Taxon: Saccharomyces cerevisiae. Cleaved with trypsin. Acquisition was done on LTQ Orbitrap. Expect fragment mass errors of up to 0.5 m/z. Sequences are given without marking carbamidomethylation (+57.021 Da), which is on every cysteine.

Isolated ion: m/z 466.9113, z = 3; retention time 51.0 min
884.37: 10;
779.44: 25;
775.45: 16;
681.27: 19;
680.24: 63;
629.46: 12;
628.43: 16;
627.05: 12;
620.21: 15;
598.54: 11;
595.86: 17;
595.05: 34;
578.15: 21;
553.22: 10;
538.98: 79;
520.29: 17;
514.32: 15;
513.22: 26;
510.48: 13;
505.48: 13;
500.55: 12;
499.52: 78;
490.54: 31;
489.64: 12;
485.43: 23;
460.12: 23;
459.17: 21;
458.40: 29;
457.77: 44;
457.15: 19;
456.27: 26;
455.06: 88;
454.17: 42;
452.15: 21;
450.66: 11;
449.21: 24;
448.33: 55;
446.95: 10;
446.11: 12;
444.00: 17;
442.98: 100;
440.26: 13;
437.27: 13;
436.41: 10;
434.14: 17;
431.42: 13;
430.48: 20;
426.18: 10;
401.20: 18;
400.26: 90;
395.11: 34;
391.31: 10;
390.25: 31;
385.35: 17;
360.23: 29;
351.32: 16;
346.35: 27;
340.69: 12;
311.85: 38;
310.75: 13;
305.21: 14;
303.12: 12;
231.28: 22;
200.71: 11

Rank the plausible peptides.
1. GKHPSIVCEFPK - 99%

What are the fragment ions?
- 520.29: y4
- 680.24: y5
- 779.44: y6
- 390.25: y6^2+
- 490.54: y8^2+
- 538.98: y9^2+
- 448.33: y11^3+
- 620.21: b6
- 310.75: b6^2+
- 360.23: b7^2+
- 440.26: b8^2+
- 627.05: b11^2+
- 305.21: b3-H2O
- 681.27: y5 isotope

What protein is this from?
Elongator complex protein 1 (IKI3, Q06706), residues 509 to 520.